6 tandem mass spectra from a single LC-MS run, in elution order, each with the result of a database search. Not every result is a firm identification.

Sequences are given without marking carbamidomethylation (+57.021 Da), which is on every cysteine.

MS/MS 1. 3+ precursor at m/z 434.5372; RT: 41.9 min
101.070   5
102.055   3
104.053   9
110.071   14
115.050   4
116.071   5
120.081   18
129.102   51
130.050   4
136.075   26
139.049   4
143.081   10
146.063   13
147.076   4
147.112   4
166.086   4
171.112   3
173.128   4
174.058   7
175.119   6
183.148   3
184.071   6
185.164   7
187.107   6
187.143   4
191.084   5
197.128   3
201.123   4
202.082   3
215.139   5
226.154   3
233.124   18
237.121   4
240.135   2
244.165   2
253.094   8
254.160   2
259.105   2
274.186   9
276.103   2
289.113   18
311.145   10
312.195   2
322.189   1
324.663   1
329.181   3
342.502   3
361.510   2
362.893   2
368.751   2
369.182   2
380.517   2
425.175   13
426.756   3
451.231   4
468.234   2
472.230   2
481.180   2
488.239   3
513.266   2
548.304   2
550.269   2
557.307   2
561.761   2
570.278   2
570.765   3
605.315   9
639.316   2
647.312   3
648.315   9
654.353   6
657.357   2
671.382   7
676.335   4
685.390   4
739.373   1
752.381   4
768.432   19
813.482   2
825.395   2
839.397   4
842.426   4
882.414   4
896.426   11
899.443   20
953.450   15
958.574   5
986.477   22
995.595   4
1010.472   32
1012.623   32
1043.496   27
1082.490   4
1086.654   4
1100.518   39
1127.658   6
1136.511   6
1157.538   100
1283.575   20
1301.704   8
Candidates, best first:
  GSGGGSGGYGSRRF	99%
Mods: none
Residues the ladder does not order: G1-S2, G8-R12
Ion assignments:
m/z 120.081: Imm-F
m/z 136.075: Imm-Y
m/z 166.086: y1
m/z 184.071: b3-H2O
m/z 202.082: b3
m/z 259.105: b4
m/z 322.189: y2
m/z 570.765: y12-NH3++
m/z 605.315: y5-NH3
m/z 825.395: y7-NH3
m/z 842.426: y7
m/z 882.414: y8-NH3
m/z 899.443: y8
m/z 986.477: y9
m/z 1043.496: y10
m/z 1100.518: y11
m/z 1136.511: b13
m/z 1157.538: y12

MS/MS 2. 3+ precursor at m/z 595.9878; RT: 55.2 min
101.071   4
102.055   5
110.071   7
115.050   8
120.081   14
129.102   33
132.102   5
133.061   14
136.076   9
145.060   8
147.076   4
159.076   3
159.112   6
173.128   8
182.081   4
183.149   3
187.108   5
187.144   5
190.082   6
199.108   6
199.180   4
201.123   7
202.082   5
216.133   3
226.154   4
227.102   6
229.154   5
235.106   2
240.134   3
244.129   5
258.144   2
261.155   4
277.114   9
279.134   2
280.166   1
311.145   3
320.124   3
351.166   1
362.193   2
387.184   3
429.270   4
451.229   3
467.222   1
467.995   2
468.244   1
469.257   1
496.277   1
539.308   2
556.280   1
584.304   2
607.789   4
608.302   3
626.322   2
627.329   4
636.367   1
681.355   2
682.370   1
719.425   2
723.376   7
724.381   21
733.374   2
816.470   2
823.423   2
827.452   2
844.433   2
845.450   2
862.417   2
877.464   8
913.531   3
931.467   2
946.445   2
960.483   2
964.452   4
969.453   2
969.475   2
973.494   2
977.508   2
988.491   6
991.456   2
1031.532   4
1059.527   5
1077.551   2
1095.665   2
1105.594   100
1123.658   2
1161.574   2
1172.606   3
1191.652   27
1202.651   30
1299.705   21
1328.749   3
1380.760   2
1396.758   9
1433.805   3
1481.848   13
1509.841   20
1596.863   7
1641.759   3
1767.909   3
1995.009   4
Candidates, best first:
  KEEPPSLRPAPPPISGGG	99%
Mods: none
From protein: Fibrinogen beta chain (Fgb, Q8K0E8)
Organism: Mus musculus
Residues the ladder does not order: K1-E2, P4-R8, P9-A10
Ion assignments:
m/z 102.055: Imm-E
m/z 115.050: y2-H2O
m/z 133.061: y2
m/z 190.082: y3
m/z 202.082: SGG internal
m/z 240.134: b2-H2O
m/z 258.144: b2
m/z 277.114: y4
m/z 387.184: b3
m/z 469.257: b8++
m/z 584.304: y7
m/z 681.355: y8
m/z 827.452: b16++
m/z 1105.594: b10
m/z 1202.651: b11
m/z 1299.705: b12
m/z 1396.758: b13
m/z 1481.848: a14
m/z 1509.841: b14
m/z 1596.863: b15

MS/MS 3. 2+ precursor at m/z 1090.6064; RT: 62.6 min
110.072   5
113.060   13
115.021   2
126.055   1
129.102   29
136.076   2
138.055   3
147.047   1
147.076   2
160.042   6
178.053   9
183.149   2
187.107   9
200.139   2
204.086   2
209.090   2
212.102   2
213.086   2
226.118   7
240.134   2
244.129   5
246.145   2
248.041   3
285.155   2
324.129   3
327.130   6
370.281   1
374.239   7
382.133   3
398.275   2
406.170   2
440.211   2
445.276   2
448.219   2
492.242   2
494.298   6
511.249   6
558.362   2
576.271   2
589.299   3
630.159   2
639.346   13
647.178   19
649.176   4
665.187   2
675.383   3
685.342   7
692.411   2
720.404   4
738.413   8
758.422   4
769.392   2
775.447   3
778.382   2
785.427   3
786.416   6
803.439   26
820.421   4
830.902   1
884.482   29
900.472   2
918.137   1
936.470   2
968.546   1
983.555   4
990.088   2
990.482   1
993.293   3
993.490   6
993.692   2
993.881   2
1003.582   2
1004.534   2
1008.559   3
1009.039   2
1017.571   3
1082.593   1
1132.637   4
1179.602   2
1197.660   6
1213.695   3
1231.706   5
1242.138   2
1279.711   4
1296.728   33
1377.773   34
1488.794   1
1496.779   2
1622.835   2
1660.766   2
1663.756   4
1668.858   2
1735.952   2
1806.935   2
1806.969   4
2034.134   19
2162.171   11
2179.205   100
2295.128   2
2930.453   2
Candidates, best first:
  KVGINYQPPTVVPGGDLAKVQ	99%
Mods: none
Residues the ladder does not order: K1-I4, N5-Y6, P8-V11, P13-D16
Ion assignments:
m/z 136.076: Imm-Y
m/z 147.076: y1
m/z 212.102: PGG internal
m/z 246.145: y2
m/z 285.155: GIN internal
m/z 327.130: PGGD internal
m/z 370.281: a4
m/z 374.239: y3
m/z 398.275: b4
m/z 406.170: NYQ internal
m/z 440.211: PGGDL internal
m/z 445.276: y4
m/z 448.219: GINY internal
m/z 494.298: PPTVV internal
m/z 511.249: PGGDLA internal
m/z 558.362: y5
m/z 675.383: b6
m/z 775.447: a7
m/z 785.427: b7-H2O
m/z 786.416: b7-NH3
m/z 803.439: b7
m/z 884.482: y9
m/z 983.555: y10
m/z 1008.559: b20-H2O++
m/z 1017.571: b20++
m/z 1197.660: b11
m/z 1279.711: b12-NH3
m/z 1296.728: b12
m/z 1377.773: y14
m/z 1488.794: y15-NH3
m/z 1622.835: b16
m/z 1806.969: b18
m/z 2034.134: b20

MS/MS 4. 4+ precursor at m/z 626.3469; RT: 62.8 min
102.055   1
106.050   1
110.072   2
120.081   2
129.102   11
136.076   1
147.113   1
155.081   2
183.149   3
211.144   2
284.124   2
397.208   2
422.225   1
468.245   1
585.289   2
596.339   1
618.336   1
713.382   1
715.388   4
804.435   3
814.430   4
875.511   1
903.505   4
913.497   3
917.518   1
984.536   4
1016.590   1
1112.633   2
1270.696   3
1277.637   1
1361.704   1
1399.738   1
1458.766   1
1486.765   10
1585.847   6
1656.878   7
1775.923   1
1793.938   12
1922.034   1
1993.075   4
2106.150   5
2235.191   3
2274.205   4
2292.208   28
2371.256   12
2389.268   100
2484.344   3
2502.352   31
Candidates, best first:
  LPGELAKHAVSEGTKAVTKYTSSK	99%
Mods: none
Residues the ladder does not order: G13-T14, T21-S23
Ion assignments:
m/z 102.055: Imm-E
m/z 110.072: Imm-H
m/z 129.102: y1-H2O
m/z 136.076: Imm-Y
m/z 147.113: y1
m/z 155.081: PG internal
m/z 183.149: a2
m/z 211.144: b2
m/z 284.124: PGE internal
m/z 397.208: b4
m/z 422.225: y4
m/z 468.245: PGELA internal
m/z 585.289: y5
m/z 596.339: PGELAK internal
m/z 713.382: y6
m/z 814.430: y7
m/z 913.497: y8
m/z 917.518: b9
m/z 984.536: y9
m/z 1016.590: b10
m/z 1112.633: y10
m/z 1270.696: y12
m/z 1399.738: y13
m/z 1486.765: y14
m/z 1585.847: y15
m/z 1656.878: y16
m/z 1775.923: y17-H2O
m/z 1793.938: y17
m/z 1922.034: y18
m/z 1993.075: y19
m/z 2106.150: y20
m/z 2235.191: y21
m/z 2274.205: y22-H2O
m/z 2292.208: y22
m/z 2371.256: y23-H2O
m/z 2389.268: y23
m/z 2502.352: prec

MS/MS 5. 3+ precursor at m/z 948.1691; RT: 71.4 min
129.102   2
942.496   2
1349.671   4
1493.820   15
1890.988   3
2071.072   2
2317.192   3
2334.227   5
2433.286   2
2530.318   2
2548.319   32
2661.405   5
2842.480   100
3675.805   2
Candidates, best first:
  [+42.0106]-SILRIHAREIFDSRGNPTVEVDLY	60%
Ion assignments:
m/z 942.496: prec-NH3+++
m/z 1349.671: y12
m/z 1493.820: b12
m/z 1890.988: b16-NH3
m/z 2317.192: b20-NH3
m/z 2334.227: b20
m/z 2433.286: b21
m/z 2530.318: b22-H2O
m/z 2548.319: b22
m/z 2661.405: b23
m/z 2842.480: prec

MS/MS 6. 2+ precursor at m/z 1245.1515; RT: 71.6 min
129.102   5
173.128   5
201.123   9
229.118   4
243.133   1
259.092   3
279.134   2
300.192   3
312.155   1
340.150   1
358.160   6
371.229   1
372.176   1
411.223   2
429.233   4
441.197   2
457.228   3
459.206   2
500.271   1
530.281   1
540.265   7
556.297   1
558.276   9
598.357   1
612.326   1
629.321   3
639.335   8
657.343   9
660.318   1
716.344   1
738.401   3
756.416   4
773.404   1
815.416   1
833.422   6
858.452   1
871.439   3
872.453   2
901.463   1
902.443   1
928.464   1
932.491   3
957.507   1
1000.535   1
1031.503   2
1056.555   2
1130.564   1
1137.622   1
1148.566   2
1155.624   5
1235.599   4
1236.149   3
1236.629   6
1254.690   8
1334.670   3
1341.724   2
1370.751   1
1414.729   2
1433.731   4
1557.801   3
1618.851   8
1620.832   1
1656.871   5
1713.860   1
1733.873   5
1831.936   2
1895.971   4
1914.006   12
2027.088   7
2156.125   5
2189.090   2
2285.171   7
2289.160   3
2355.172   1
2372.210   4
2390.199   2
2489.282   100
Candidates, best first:
  TVVEEVVDGKVVSSEVKEIEESV	99%
Mods: none
From protein: Keratin, type I cytoskeletal 20 (Krt20, Q9D312)
Organism: Mus musculus
Residues the ladder does not order: T1-V2, S14-E15, K17-E18
Ion assignments:
m/z 173.128: a2
m/z 201.123: b2
m/z 229.118: VE internal
m/z 243.133: EI internal
m/z 259.092: EE internal
m/z 300.192: b3
m/z 340.150: VEE-H2O internal
m/z 358.160: VEE internal
m/z 371.229: KEI internal
m/z 372.176: EIE internal
m/z 411.223: b4-H2O
m/z 429.233: b4
m/z 457.228: VVEE internal
m/z 459.206: IEES internal
m/z 500.271: KEIE internal
m/z 530.281: a5
m/z 540.265: b5-H2O
m/z 558.276: b5
m/z 639.335: b6-H2O
m/z 657.343: b6
m/z 738.401: b7-H2O
m/z 756.416: b7
m/z 815.416: y7-H2O
m/z 833.422: y7
m/z 871.439: b8
m/z 928.464: b9
m/z 932.491: y8
m/z 957.507: b18++
m/z 1056.555: b10
m/z 1130.564: y10-H2O
m/z 1137.622: b11-H2O
m/z 1148.566: y10
m/z 1155.624: b11
m/z 1235.599: y11
m/z 1236.149: prec-H2O++
m/z 1236.629: prec-NH3++
m/z 1254.690: b12
m/z 1334.670: y12
m/z 1341.724: b13
m/z 1433.731: y13
m/z 1557.801: b15
m/z 1618.851: y15
m/z 1656.871: b16
m/z 1733.873: y16
m/z 1914.006: b18
m/z 2027.088: b19
m/z 2156.125: b20
m/z 2285.171: b21
m/z 2289.160: y21
m/z 2355.172: b22-NH3
m/z 2372.210: b22
m/z 2489.282: prec

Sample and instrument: The sample was sourced from Mus musculus. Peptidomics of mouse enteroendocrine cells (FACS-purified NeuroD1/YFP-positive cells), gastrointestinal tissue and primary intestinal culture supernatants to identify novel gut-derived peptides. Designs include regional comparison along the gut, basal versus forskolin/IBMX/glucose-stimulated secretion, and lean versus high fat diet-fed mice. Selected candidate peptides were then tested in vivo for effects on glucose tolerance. Keep in mind that nobody digested this sample with a protease before measuring it. The data come from Q Exactive.